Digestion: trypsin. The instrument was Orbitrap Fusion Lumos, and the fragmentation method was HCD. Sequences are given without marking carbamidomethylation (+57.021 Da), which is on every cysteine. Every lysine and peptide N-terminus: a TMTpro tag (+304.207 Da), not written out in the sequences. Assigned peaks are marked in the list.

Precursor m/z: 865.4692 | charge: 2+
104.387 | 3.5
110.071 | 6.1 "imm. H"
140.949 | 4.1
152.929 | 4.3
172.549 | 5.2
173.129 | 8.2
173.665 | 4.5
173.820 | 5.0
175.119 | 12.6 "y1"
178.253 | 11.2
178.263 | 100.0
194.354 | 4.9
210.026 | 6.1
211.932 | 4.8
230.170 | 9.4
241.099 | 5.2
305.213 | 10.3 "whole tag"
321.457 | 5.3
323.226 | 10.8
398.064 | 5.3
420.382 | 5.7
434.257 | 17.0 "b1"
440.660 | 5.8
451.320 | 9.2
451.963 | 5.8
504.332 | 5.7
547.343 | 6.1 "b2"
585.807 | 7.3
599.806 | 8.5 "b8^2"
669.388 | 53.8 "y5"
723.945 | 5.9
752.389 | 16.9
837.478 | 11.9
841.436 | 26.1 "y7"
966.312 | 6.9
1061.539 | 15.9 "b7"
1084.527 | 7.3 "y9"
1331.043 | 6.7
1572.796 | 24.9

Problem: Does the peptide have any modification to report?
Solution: Negative.

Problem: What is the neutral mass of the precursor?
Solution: 1728.924 Da, from (m/z − 1.00728) × 2.

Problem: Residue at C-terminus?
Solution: R, arginine.

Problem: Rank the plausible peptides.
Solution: EIVQDGDHMIIR
Confidence: 99%

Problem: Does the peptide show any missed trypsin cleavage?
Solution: No missed sites.